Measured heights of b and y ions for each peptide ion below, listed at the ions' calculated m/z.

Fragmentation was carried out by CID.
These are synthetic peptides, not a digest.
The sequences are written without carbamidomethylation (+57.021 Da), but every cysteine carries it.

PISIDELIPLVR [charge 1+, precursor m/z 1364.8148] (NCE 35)
484.324	10	y4+
526.287	3	b5+
597.408	3	y5+
655.330	3	b6+
710.492	15	y6+
768.414	6	b7+
839.535	100	y7+
881.498	4	b8+
954.562	3	y8+
978.551	2	b9+
1067.646	2	y9+
1091.635	2	b10+
1154.678	4	y10+
1190.703	1	b11+
1267.762	2	y11+

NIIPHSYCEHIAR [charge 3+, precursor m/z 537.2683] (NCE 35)
175.119	1	y1+
228.134	10	b2+
246.156	1	y2+
248.653	1	y4++
288.169	1	b5++
313.174	1	y5++
331.685	1	b6++
341.218	10	b3+
359.240	1	y3+
393.190	1	y6++
438.271	1	b4+
474.721	1	y7++
493.232	1	b8++
496.299	1	y4+
518.237	4	y8++
557.753	1	b9++
575.330	1	b5+
586.767	11	y9++
625.342	1	y5+
626.282	8	b10++
635.293	100	y10++
662.362	1	b6+
682.824	2	b11++
691.835	63	y11++
718.343	1	b12++
748.377	1	y12++
785.372	1	y6+
825.425	1	b7+
948.436	1	y7+
985.456	1	b8+
1035.468	2	y8+
1114.499	1	b9+
1172.527	1	y9+

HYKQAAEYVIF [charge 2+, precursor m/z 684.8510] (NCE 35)
279.170	7	y2+
301.130	4	b2+
314.664	1	b5++
350.182	1	b6++
378.239	1	y3+
414.704	2	b7++
429.224	1	b3+
496.235	9	b8++
541.302	2	y4+
545.769	75	b9++
557.283	3	b4+
602.311	100	b10++
616.322	1	y10++
628.320	3	b5+
670.345	2	y5+
699.357	4	b6+
741.382	1	y6+
812.419	2	y7+
828.400	8	b7+
940.477	1	y8+
991.463	6	b8+
1068.572	4	y9+
1090.532	17	b9+
1203.616	1	b10+
1231.636	2	y10+